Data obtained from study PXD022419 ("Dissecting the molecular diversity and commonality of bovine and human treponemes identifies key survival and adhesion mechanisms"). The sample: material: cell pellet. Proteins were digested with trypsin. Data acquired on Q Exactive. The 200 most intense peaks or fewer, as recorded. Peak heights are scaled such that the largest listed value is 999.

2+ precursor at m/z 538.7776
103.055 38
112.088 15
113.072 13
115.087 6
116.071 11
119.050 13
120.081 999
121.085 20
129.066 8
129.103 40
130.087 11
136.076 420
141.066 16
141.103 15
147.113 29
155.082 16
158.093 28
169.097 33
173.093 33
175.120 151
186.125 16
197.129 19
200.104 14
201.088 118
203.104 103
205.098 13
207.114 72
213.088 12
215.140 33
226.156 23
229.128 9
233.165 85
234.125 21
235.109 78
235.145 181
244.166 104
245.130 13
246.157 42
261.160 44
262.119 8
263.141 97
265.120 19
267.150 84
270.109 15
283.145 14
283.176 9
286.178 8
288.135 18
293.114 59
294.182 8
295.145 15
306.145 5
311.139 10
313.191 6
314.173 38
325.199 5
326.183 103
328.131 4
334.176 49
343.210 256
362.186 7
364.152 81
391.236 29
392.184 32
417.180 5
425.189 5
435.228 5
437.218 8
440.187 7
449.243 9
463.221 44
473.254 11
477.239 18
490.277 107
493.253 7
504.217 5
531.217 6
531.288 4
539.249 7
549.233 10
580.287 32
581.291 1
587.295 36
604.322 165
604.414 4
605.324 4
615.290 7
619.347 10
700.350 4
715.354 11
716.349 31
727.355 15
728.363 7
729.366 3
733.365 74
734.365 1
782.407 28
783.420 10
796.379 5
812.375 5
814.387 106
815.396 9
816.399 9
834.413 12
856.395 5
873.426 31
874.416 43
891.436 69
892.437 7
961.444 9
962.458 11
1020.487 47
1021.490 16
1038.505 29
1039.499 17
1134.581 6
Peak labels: [(147.113, "y1 +K"), (244.166, "y2 +P"), (391.236, "y3 +F"), (619.347, "y5 +EV"), (782.407, "y6 +Y"), (295.145, "b2 +FF"), (129.103, "y1-H2O"), (130.087, "y1-NH3"), (226.156, "y2-H2O"), (267.150, "a2"), (392.184, "internal YEV"), (539.249, "internal FYEV"), (120.081, "imm F"), (136.076, "imm Y"), (121.085, "imm F isotope")]
Best match: FFYEVFPK, strong
Modified residues: none
Elemental formula: C57H73N9O12
Calculated mass: 1075.5379 Da
Share of listed intensity explained: 37%
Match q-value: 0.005
Observed mass: 1075.541 Da
Residues whose order the peaks leave open: E4-V5
Looks chimeric with: VYAEIFGTENFPAR/3 at m/z 538.61, with y1 175.120, y2 246.157, b2 263.141, b3 334.176, y3 343.210, b4 463.221, y4 490.277, y5 604.322, y6 733.365, y7 834.413, y8 891.436, y9 1038.505